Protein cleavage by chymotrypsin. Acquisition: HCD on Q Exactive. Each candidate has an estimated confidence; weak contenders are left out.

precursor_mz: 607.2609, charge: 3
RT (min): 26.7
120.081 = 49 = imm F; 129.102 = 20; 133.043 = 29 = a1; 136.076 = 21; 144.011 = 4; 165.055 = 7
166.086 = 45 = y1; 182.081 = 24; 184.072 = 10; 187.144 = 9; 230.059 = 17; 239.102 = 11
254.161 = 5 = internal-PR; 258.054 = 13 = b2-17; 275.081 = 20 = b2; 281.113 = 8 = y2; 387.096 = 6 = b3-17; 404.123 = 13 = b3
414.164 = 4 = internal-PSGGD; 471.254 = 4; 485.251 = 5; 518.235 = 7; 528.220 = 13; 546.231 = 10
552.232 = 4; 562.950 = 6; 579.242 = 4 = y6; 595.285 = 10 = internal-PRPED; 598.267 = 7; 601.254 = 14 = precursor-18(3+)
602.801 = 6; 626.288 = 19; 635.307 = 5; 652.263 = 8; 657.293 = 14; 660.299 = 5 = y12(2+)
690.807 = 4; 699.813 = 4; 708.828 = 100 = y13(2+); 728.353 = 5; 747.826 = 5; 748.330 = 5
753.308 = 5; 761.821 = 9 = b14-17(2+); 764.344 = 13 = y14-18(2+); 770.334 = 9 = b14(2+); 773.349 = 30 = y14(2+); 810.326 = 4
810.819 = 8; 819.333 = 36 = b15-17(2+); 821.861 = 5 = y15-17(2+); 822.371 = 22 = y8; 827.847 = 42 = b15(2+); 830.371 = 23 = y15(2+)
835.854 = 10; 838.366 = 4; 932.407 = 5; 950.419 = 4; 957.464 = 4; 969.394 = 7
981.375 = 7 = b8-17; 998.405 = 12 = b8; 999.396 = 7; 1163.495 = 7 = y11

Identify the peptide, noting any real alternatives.
C(cam)NEPRPEDSRPSGGDF
Estimated probability: 99%

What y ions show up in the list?
y1, y2, y6, y8, y11, y12, y13, y14 and y15.